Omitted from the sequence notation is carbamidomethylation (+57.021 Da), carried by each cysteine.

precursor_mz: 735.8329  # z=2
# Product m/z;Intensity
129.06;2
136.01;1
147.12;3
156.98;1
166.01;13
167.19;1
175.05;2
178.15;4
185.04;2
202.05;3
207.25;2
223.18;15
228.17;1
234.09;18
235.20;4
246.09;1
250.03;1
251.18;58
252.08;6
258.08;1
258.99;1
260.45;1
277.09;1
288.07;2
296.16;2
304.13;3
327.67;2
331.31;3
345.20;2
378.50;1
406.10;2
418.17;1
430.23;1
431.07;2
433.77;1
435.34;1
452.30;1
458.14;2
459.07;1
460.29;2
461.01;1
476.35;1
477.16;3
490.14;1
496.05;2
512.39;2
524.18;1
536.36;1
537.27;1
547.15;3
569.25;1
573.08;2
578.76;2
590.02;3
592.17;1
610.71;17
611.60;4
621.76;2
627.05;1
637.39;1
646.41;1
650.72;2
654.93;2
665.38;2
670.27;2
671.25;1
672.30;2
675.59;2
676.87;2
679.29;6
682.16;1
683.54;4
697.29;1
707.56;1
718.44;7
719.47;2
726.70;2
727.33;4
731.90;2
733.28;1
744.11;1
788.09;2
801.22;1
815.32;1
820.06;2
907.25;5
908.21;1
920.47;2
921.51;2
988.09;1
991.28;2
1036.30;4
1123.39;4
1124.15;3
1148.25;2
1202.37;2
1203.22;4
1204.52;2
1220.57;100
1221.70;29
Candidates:
#1 LHPSESSWGGEER | 99%
Mods: none
Molecular formula: C62H91N19O23
Cleavages seen: 7 of 12
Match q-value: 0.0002
From protein: Microtubule cross-linking factor 2 (MTCL2, O94964)
Measured neutral mass: 1469.651 Da
Residues whose order the peaks leave open: S6-W8, G9-E11, E12-R13
Explained peaks:
  223.18 a2
  234.09 b2-NH3
  251.18 b2
  304.13 y2
  547.15 y5
  610.71 y11++
  679.29 y12++
  907.25 y8
  908.21 y8 13C
  1036.30 y9
  1123.39 y10
  1202.37 y11-H2O
  1220.57 y11
  1221.70 y11 13C

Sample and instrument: The study covers Homo sapiens and Human coronavirus OC43. Experimental condition: strain: HEK293; material: cells. The enzyme used for digestion was trypsin. Data were collected with HCD fragmentation on Orbitrap Fusion Lumos. Fragment tolerance: 0.5 m/z.